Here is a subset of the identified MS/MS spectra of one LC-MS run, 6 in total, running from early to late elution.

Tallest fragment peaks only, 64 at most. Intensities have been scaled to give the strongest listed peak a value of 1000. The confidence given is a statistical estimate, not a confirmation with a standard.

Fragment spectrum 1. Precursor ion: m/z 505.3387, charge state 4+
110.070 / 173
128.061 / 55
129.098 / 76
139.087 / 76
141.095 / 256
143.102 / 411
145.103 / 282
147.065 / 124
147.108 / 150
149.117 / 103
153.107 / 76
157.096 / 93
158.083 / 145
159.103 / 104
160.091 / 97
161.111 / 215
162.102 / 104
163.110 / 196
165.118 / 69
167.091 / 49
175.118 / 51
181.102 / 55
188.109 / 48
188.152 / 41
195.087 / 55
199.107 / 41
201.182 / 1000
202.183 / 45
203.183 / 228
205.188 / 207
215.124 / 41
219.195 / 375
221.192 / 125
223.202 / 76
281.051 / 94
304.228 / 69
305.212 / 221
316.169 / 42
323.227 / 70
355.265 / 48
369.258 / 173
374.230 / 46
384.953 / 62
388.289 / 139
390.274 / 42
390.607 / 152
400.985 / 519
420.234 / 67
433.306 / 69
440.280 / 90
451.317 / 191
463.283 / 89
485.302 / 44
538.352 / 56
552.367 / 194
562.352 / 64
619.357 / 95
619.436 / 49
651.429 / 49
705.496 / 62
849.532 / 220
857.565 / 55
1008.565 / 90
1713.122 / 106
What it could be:
1. (+304.21)-K(+304.21)K(+304.21)PTVTK(+304.21) 90%
Peak labels:
305.212: cleaved tag
849.532: y5
552.367: y2
451.317: y1
369.258: b1++
390.607: b2+++
433.306: y1-H2O
651.429: y3

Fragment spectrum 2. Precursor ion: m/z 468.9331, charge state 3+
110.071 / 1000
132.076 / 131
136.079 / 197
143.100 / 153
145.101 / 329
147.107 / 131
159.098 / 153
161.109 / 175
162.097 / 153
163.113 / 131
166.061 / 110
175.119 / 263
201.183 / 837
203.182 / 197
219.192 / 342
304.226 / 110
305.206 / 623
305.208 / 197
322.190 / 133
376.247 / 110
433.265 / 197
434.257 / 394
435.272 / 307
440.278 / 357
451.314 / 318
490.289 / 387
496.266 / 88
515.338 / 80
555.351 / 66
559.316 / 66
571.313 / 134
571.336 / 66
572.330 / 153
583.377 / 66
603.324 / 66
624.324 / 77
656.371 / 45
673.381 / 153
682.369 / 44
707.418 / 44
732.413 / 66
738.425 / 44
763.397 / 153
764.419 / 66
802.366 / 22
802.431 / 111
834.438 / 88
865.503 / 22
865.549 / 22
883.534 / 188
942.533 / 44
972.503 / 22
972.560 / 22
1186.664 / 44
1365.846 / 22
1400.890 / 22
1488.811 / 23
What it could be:
1. (+304.21)-QGIETHLFR 99%
Peak labels:
110.071: Imm-H
490.289: b2
435.272: y3
175.119: y1
433.265: b1
572.330: y4
673.381: y5
322.190: y2
802.431: y6
732.413: b4

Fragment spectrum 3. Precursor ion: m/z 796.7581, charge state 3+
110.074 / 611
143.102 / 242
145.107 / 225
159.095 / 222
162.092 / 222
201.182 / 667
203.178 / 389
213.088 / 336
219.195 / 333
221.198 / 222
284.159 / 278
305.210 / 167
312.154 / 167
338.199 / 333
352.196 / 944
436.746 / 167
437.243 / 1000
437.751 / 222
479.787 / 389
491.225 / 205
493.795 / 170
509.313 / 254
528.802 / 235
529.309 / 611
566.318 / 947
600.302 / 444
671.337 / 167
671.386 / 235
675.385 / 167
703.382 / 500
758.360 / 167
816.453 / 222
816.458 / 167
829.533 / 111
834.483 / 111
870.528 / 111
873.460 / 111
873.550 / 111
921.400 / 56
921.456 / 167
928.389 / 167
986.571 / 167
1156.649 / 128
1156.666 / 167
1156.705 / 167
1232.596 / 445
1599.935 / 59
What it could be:
1. (+304.21)-GFGHIGIAVPDVYSAC(+45.99)K(+304.21) 99%
Peak labels:
437.243: b6++
566.318: b3
352.196: b4++
110.074: Imm-H
529.309: b8++
703.382: b4
1232.596: y8
213.088: PD internal
493.795: b7++
921.456: y5
305.210: cleaved tag
312.154: VPD internal
675.385: a4
816.458: b5
986.571: b7
1156.666: b9

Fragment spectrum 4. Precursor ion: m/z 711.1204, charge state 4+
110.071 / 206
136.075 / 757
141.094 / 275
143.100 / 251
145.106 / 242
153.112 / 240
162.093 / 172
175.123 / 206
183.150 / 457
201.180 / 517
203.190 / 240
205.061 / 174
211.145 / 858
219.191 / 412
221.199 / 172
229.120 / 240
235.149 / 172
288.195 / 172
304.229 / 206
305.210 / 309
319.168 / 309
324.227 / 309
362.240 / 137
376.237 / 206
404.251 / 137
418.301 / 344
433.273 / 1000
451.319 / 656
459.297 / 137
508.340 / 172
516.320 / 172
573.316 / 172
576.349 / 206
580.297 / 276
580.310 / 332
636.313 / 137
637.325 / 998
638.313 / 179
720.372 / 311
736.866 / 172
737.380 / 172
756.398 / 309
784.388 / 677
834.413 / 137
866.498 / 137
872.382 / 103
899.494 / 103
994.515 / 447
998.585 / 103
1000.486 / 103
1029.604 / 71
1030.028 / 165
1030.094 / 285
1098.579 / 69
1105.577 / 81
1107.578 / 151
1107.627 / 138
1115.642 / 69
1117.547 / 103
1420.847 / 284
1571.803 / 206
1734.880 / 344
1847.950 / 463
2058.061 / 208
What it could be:
1. (+304.21)-QM(+15.99)GFPLIYVEAEQVEDDRLLR 90%
Peak labels:
433.273: b1
637.325: b3
136.075: Imm-Y
784.388: b4
1847.950: y15
994.515: b6
1734.880: y14
580.310: b2
324.227: PLI internal
305.210: cleaved tag
756.398: a4
2058.061: y17
1571.803: y13
736.866: y12++
1107.627: b7

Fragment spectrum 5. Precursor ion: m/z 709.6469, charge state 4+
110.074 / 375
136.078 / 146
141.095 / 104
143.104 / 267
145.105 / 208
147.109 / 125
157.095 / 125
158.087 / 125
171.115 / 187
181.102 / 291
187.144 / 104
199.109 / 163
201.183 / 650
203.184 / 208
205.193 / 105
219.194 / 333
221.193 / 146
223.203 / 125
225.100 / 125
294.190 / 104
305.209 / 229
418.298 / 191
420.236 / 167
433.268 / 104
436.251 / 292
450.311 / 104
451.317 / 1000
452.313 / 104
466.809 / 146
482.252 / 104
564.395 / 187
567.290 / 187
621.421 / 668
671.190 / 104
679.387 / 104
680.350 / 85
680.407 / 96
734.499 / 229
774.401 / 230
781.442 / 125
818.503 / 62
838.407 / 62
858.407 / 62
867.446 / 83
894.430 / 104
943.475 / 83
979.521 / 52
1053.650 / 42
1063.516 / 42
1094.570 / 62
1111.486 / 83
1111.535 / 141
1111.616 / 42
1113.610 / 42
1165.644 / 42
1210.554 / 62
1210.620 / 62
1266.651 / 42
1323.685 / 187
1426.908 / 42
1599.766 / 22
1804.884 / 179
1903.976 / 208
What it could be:
1. (+304.21)-MMITSQDVLHSWAVPTLGLK(+304.21) 99%
Peak labels:
451.317: y1
621.421: y3
110.074: Imm-H
436.251: b1
774.401: b11++
305.209: cleaved tag
734.499: y4
1903.976: b14
564.395: y2
567.290: b2
1323.685: b9
1804.884: b13
466.809: y6++
1111.535: b7
894.430: b13-NH3++
867.446: b12++
943.475: b14-H2O++
1210.620: b8

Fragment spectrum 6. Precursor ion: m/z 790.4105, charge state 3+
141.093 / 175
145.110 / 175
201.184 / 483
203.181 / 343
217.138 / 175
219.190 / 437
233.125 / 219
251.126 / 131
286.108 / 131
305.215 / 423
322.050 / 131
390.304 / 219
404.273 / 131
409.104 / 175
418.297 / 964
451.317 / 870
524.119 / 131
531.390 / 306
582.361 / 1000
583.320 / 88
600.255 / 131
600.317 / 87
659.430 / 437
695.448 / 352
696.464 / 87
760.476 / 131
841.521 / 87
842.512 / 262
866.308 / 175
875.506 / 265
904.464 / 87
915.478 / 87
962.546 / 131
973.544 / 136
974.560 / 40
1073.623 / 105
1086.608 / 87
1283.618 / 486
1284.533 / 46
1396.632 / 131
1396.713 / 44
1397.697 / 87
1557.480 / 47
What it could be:
1. (+304.21)-IIGATDSC(+45.99)GDLMFLMK(+304.21) 99%
Peak labels:
582.361: y2
418.297: b1
451.317: y1
659.430: b4
305.215: cleaved tag
695.448: y3
531.390: b2
875.506: b6
842.512: y4
390.304: a1
973.544: y5
322.050: C(+45.99)GD internal
760.476: b5
962.546: b7

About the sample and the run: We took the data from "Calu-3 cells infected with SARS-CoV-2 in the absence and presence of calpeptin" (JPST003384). The sample was obtained from Homo sapiens. Experimental condition: strain: Calu-3; material: cells. Proteins were cut into peptides with trypsin. Analysis was carried out on TripleTOF 5600.